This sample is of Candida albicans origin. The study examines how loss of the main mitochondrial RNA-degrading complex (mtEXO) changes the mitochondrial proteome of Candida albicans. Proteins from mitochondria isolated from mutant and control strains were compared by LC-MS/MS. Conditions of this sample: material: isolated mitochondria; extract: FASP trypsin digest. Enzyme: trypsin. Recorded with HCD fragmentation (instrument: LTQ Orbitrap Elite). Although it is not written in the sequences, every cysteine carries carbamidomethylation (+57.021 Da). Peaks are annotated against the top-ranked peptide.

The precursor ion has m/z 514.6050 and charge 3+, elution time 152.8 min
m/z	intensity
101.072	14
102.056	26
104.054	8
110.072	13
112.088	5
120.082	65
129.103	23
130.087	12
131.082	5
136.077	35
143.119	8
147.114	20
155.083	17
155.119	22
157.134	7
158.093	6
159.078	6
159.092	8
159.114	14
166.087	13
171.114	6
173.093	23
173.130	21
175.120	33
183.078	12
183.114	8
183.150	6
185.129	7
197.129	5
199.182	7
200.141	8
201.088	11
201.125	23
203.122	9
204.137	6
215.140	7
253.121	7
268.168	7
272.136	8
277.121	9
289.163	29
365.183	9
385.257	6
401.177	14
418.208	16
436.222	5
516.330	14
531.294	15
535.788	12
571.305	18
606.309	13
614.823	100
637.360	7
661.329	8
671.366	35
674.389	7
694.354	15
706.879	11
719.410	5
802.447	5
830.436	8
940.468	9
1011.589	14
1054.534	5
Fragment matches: -
Best hit: unidentified
Observed mass: 1540.793 Da